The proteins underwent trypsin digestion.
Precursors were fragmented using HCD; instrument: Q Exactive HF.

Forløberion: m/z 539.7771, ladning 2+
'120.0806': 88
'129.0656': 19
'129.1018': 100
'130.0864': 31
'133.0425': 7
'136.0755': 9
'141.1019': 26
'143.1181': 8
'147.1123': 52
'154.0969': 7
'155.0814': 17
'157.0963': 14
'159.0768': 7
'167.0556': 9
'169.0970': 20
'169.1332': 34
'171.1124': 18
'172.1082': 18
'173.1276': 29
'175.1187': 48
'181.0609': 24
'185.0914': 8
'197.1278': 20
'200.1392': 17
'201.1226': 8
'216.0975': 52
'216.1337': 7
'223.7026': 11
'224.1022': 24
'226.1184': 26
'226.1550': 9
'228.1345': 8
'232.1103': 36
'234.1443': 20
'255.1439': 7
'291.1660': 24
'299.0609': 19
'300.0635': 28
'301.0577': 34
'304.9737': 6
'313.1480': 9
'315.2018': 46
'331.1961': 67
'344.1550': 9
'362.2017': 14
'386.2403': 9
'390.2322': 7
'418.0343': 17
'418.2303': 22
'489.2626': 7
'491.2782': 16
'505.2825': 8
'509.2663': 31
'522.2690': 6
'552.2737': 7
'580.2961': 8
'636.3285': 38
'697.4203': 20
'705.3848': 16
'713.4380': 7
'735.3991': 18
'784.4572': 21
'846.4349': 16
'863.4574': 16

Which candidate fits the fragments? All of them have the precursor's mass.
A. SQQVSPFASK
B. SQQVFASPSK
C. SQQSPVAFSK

Which one? B, SQQVFASPSK.

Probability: 99%
Ions assigned: [(147.1123, "y1 +K"), (234.1443, "y2 +S"), (331.1961, "y3 +P"), (418.2303, "y4 +S"), (489.2626, "y5 +A"), (636.3285, "y6 +F"), (735.3991, "y7 +V"), (863.4574, "y8 +Q"), (216.0975, "b2 +SQ"), (344.1550, "b3 +Q"), (129.1018, "y1-H2O"), (130.0864, "y1-NH3"), (216.1337, "y2-H2O"), (846.4349, "y8-NH3"), (120.0806, "immonium F")]